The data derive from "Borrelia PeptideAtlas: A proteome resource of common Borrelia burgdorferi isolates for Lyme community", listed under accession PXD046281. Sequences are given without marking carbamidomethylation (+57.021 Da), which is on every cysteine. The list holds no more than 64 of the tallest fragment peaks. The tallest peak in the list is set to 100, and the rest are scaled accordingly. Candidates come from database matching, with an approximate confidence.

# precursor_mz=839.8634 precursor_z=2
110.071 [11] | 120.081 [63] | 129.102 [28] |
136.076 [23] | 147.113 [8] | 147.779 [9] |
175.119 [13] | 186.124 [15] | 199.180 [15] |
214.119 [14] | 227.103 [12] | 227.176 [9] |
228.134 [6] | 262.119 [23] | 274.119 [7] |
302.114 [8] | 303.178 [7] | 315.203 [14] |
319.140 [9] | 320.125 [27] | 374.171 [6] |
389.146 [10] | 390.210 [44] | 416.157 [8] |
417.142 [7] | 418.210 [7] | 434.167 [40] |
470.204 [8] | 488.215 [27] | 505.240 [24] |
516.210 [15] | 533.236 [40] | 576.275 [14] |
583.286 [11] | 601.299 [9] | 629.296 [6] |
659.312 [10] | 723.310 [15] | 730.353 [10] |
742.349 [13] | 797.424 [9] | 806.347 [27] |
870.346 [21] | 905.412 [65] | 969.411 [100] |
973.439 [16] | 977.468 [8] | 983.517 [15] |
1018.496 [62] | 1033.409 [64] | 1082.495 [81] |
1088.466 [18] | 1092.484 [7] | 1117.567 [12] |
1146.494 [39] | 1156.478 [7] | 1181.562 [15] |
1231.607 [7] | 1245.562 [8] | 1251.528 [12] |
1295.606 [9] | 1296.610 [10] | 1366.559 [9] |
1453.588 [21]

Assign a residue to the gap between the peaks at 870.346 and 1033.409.
Between the peaks lies a gap of 163.063, matching tyrosine (Y), for which the residue mass is 163.063.

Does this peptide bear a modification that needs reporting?
Yes. On the peptide: oxidation on M8 and oxidation on M9.

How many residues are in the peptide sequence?
Residue count: 15.

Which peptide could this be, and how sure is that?
DGFNVIYM(+15.99)M(+15.99)ADSGAR [0.99]

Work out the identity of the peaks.
175.119 y1 +R
303.178 y3 +GA
390.210 y4 +S
505.240 y5 +D
576.275 y6 +A
723.310 y7 +M(+15.99)
870.346 y8 +M(+15.99)
1033.409 y9 +Y
1146.494 y10 +I
1245.562 y11 +V
320.125 b3 +DGF
434.167 b4 +N
533.236 b5 +V
488.215 y5-NH3
659.312 y7-CH4SO
806.347 y8-CH4SO
969.411 y9-CH4SO
1082.495 y10-CH4SO
1181.562 y11-CH4SO
1295.606 y12-CH4SO
302.114 b3-H2O
416.157 b4-H2O
417.142 b4-NH3
516.210 b5-NH3
629.296 b6-NH3
1156.478 b10-H2O
186.124 internal NV-CO
214.119 internal NV
262.119 internal FN
319.140 internal GFN
418.210 internal GFNV
120.081 immonium F
136.076 immonium Y
1296.610 y12-CH4SO 13C